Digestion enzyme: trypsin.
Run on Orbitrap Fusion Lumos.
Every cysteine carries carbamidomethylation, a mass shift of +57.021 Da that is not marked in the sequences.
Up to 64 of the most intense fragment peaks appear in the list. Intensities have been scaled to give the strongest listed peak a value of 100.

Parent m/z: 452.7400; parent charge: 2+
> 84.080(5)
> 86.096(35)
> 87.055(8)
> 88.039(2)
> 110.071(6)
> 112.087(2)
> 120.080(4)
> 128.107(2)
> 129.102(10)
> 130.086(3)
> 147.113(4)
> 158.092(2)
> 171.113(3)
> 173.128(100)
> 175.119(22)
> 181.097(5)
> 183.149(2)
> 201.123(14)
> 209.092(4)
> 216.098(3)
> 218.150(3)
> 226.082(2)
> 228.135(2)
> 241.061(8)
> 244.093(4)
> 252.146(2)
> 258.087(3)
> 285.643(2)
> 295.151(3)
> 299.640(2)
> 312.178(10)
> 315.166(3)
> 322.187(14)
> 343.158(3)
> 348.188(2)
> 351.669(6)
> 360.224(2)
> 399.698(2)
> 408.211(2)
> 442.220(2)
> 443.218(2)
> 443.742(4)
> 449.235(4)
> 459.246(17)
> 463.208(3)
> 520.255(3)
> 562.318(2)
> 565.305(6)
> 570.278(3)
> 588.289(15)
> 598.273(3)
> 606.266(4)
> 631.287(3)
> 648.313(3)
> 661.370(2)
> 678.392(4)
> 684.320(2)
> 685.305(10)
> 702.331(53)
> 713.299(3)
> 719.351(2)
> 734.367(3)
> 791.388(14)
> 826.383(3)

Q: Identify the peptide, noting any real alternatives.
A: IGGDITSNK [confident, 99%]

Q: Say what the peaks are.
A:
  147.113 y_1+
  348.188 y_3+
  449.235 y_4+
  562.318 y_5+
  734.367 y_7+
  791.388 y_8+
  171.113 b_2+
  228.135 b_3+
  343.158 b_4+
  129.102 y_1-H2O+
  130.086 y_1-NH3+
  84.080 immonium K-NH3
  86.096 immonium L/I
  87.055 immonium N
  88.039 immonium D
Apparently also in the isolation window: SLNEFHR, charge 2, m/z 451.73; its peaks: y_1+ 175.119, b_2+ 201.123, y_2+ 312.178, b_3+ 315.166, y_3+ 459.246, y_4+ 588.289, y_5+ 702.331